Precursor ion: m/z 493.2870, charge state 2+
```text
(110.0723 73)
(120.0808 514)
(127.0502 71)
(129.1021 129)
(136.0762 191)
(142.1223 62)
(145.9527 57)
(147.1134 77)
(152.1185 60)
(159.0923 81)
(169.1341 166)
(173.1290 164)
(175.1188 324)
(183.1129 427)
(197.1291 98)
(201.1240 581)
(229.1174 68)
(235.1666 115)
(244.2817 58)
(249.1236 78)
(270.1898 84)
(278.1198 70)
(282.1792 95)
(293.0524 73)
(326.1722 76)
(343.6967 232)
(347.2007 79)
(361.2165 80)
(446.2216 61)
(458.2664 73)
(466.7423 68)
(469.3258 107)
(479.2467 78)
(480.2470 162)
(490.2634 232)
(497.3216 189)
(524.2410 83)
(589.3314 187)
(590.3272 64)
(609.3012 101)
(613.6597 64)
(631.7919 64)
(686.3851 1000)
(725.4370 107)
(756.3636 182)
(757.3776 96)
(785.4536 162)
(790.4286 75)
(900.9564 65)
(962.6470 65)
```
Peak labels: [(175.1188, "y1"), (361.2165, "y3"), (490.2634, "y4"), (589.3314, "y5"), (686.3851, "y6"), (343.6967, "y6²⁺"), (785.4536, "y7"), (201.1240, "b2"), (183.1129, "b2-H2O"), (282.1792, "b3-H2O"), (173.1290, "a2"), (169.1341, "VP-CO internal"), (197.1291, "VP internal"), (229.1174, "VE internal"), (326.1722, "PVE internal")]
Matches: {"VTVPVEVSR": "99%"}
Modified residues: none
Elemental formula: C43H76N12O14
Theoretical neutral mass: 984.5604 Da
Backbone bonds with an ion: 6 of 8
Organism: Homo sapiens
Order not fixed by the main ion series: V1-T2, V7-S8

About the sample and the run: The biological source of the sample is Homo sapiens. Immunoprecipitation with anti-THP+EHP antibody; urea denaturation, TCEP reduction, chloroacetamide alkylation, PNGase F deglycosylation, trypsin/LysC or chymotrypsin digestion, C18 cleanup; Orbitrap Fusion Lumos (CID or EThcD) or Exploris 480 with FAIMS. Sample details: material: urine; method: Orbitrap Exploris 480, FAIMS 3 compensation voltages, 180 min gradient. Enzyme: trypsin. The spectra were recorded with HCD fragmentation.